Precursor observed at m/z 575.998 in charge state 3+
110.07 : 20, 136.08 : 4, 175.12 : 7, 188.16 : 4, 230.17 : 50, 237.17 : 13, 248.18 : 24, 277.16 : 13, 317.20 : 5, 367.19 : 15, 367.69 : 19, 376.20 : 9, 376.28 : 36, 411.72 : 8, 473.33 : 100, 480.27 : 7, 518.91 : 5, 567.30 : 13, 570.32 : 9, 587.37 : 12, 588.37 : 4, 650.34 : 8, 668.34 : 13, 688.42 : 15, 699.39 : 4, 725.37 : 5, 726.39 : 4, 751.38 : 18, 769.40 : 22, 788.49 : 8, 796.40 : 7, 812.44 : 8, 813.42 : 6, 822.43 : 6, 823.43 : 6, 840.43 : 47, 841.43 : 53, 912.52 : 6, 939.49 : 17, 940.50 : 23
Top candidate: [+229.1629]-SYSTTAVVTNPK[+229.1629], very high
Modifications: a TMT 6/10/11-plex tag on the N-terminus and a TMT 6/10/11-plex tag on K12
Elemental formula: C71[13C]8H130N16[15N]2O24
Share of listed intensity explained: 63%
From protein: Transthyretin (TTR, P02766)
Residues: 135-146
Species: Homo sapiens
Precursor neutral mass: 1724.972 Da
Cleavage: one end was not made by the enzyme
Order not shown by the fragments: none
Matched peaks: 136.08 (Imm-Y) | 230.17 (tag ion) | 237.17 (y2^2) | 317.20 (b1) | 376.28 (y1) | 473.33 (y2) | 480.27 (b2) | 567.30 (b3) | 570.32 (p-NH3^3) | 587.37 (y3) | 650.34 (b4-H2O) | 668.34 (b4) | 688.42 (y4) | 751.38 (b5-H2O) | 769.40 (b5) | 812.44 (a6) | 822.43 (b6-H2O) | 823.43 (b6-H2O+i) | 840.43 (b6) | 939.49 (b7)

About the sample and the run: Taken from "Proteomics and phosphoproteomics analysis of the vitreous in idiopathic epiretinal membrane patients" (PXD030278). The sample material stems from Homo sapiens. Sample details: material: vitreous humor. The protease here was trypsin. Instrument = Orbitrap Exploris 480; fragmentation = HCD.